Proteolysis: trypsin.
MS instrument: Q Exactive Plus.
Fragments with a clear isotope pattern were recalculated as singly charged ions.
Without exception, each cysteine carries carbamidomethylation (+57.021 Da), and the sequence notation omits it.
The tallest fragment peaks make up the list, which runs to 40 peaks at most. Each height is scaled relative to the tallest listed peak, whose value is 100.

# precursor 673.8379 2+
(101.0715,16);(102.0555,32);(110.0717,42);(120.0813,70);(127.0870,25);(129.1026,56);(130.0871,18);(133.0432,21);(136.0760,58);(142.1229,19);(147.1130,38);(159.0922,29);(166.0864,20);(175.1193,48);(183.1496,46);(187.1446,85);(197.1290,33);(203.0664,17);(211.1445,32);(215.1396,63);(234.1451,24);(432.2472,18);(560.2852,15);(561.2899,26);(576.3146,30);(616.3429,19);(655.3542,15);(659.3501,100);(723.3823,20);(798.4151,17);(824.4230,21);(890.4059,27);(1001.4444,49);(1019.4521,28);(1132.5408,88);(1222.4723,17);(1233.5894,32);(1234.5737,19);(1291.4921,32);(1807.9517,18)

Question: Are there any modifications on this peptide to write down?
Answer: Reportable modification: yes; formylation on T4.

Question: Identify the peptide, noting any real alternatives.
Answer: {"ITLT(fo)DDVEEGVK": 0.90}

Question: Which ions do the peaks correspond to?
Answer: 147.1130: y1 | 432.2472: y4 | 561.2899: y5 | 890.4059: y8 | 1019.4521: y9 | 1132.5408: y10 | 1233.5894: y11 | 215.1396: b2 | 129.1026: y1-H2O | 130.0871: y1-NH3 | 1001.4444: y9-H2O | 197.1290: b2-H2O | 187.1446: a2 | 102.0555: imm(E)

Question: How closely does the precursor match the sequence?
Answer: Theoretical m/z 673.8379; mass error 0.0 ppm.